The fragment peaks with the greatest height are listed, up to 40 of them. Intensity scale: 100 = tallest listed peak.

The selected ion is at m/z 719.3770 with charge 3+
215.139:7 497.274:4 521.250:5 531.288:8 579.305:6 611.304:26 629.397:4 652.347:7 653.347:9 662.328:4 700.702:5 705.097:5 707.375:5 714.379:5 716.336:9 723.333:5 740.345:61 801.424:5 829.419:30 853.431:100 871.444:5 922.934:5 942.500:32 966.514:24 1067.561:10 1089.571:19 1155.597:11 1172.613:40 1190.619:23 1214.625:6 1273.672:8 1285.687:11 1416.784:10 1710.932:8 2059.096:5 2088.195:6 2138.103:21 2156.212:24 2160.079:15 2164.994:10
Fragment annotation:
y5	611.304
y6 +E	740.345
y7 +L	853.431
y8 +I	966.514
y9 +T	1067.561
y10 +F	1214.625
b6	716.336
b7 +L	829.419
b8 +L	942.500
b9 +F	1089.571
b10 +T	1190.619
b12 +IL	1416.784
b10-H2O	1172.613
b11-H2O	1285.687
a7	801.424
int TI	215.139
Best candidate: TSNLHYLLFTILEDSVYK
Certainty: fairly confident
Modifications: none | Molecular formula: C101H154N22O30 | Precursor error: -5.1 ppm | Share of listed intensity explained: 68% | Cleavages seen: 8 of 17 | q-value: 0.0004 | Measured neutral mass: 2155.109 Da | Order taken from the database: T1-Y6, D14-K18

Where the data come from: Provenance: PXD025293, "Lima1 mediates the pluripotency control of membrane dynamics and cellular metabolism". This one is from Mus musculus. Peptides were produced with trypsin as the protease. MS/MS acquired on timsTOF Pro. Peaks come from MaxQuant's processed lists, in which most multiply charged fragments are given as 1+.